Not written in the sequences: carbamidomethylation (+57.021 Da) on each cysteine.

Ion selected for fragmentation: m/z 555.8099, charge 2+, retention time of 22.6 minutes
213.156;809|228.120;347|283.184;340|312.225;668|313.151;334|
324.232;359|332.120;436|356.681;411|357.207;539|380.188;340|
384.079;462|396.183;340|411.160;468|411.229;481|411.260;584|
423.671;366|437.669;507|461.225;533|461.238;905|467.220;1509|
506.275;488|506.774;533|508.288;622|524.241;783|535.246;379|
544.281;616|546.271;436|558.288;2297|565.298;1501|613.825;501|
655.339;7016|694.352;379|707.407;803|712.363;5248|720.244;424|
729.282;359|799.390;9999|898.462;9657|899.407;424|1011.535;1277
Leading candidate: VLVSGPPGAGKE
Certainty: 0.99
Theoretical neutral mass: 1109.6081 Da
Share of listed intensity explained: 75%
Protein: Nitrogen assimilation regulatory protein ntrX (ntrX, A0A0H3C963)
Position in protein: 166-177
Taxon: Caulobacter vibrioides
Observed mass: 1109.605 Da
Peptide ends: one end was not made by the enzyme
Fragment annotation: 213.156 -> b(2)+, 312.225 -> b(3)+, 356.681 -> y(8)++, 461.238 -> y(5)+, 506.275 -> y(11)++, 506.774 -> y(11)++ 13C, 508.288 -> internal PPGAGK, 558.288 -> y(6)+, 655.339 -> y(7)+, 694.352 -> y(8)-H2O+, 707.407 -> b(8)+, 712.363 -> y(8)+, 799.390 -> y(9)+, 898.462 -> y(10)+, 1011.535 -> y(11)+

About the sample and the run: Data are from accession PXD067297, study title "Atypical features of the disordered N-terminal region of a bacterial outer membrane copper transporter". The sample was prepared from Caulobacter vibrioides NA1000. The sample: strain: NA1000; medium: PYE. The peptides come from proteins digested with trypsin. The peptides were measured on timsTOF Pro.